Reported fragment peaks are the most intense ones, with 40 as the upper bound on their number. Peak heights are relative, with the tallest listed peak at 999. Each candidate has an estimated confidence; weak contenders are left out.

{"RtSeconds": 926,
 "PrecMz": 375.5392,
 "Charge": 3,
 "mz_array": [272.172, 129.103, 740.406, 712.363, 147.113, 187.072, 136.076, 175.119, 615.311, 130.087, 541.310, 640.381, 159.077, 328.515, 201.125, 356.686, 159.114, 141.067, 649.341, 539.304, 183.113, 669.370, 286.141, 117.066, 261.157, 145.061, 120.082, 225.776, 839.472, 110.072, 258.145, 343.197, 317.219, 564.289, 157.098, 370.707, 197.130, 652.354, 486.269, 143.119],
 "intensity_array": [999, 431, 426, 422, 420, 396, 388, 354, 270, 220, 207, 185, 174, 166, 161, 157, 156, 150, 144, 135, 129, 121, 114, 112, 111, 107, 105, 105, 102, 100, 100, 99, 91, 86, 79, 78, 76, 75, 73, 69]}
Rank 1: VGEVAQSHGLK
Chance of being right: 99%
Modifications: none
Molecular formula: C48H81N15O16
Calculated monoisotopic mass: 1123.5986 Da
Bond coverage: 7 of 10
Precursor neutral mass: 1123.596 Da
Order not fixed by the main ion series: V1-G2, S7-H8, G9-L10
Peaks accounted for: 110.07: imm H; 129.10: a2; 130.09: y1-NH3; 147.11: y1; 157.10: b2; 159.11: y3 2+; 258.15: a3; 286.14: b3; 317.22: y3; 370.71: y7 2+; 541.31: y5; 669.37: y6; 740.41: y7; 839.47: y8

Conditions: This one is from Triticum aestivum. Protoplasts harvested 16 h after transfection, lysed, immunoprecipitated on beads, glycine elution; SDS lysis, overnight trypsin digestion, C18 desalting; nanoLC (Easy nLC) Q Exactive LC-MS/MS, data-dependent acquisition. Sample details: material: protoplasts; genotype: transient expression of TaSGT1-GFP; treatment: bait TaSGT1-GFP; time: 16 h after transfection; extract: immunoprecipitation eluate. Peptides were produced with trypsin as the protease. Fragmentation was carried out by HCD.